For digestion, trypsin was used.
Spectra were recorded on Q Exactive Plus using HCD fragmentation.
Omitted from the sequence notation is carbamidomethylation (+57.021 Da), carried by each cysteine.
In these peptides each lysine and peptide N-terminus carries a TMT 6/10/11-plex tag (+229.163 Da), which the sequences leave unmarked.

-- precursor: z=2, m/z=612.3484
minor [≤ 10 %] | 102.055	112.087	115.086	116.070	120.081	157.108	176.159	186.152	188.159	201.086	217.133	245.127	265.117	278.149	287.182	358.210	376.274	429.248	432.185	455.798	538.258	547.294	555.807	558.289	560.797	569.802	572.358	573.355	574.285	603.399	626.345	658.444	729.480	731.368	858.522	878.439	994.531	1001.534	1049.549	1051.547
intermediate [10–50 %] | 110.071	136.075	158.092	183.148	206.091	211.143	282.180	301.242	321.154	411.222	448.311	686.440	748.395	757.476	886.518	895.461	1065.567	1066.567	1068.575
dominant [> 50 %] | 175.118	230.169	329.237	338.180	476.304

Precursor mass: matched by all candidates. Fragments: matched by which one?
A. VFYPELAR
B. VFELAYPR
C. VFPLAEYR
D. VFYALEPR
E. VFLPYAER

Choose C, VFPLAEYR.

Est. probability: 0.99
Interpreted peaks: tag ion 230.169; y(2)+ 338.180; b(1)+ 329.237; b(2)+ 476.304; y(1)+ 175.118; a(1)+ 301.242; imm Y 136.075; y(7)+ 895.461; y(6)+ 748.395; b(4)+ 686.440; b(6)+ 886.518; y(1)-NH3+ 158.092; b(5)+ 757.476; y(2)-NH3+ 321.154; int(PL-CO) 183.148; int(PL) 211.143; int(PLA) 282.180; int(PLAE) 411.222; a(2)+ 448.311; imm F 120.081; b(3)+ 573.355; imm E 102.055; a(6)+ 858.522; a(4)+ 658.444; int(FP) 245.127; int(AE) 201.086; y(6)-NH3+ 731.368; a(5)+ 729.480; int(FPL) 358.210; imm R-NH3 112.087; int(FPLA) 429.248; y(4)+ 538.258; y(7)-NH3+ 878.439; int(FP-CO) 217.133; int(PLAEY) 574.285; y(1)-H2O+ 157.108